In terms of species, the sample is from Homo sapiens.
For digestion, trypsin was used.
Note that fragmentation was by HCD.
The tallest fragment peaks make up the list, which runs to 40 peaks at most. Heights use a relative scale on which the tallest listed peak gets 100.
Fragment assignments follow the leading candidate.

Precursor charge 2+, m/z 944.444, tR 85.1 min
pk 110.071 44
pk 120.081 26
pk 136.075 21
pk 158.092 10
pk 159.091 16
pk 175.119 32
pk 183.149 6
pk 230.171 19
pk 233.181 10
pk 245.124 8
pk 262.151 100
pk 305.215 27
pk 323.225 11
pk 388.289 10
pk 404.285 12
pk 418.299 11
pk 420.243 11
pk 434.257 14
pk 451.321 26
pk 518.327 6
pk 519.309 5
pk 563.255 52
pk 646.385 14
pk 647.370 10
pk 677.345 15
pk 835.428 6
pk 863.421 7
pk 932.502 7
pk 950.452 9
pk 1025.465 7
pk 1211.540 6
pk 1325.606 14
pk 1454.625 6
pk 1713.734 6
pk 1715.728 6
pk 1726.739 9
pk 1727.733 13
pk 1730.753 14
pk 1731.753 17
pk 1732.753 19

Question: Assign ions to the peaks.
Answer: 120.08 [F immonium] | 158.09 [y1-NH3] | 159.09 [W immonium] | 175.12 [y1] | 245.12 [y2-NH3] | 262.15 [y2] | 305.22 [intact tag] | 434.26 [b1] | 563.26 [y4] | 677.35 [b3] | 835.43 [a4] | 863.42 [b4] | 950.45 [b5] | 1025.47 [y8] | 1211.54 [y9] | 1325.61 [y10] | 1454.63 [y11]

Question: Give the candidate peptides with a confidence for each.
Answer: [TMTpro]-EENWSFLDWDSR - 99%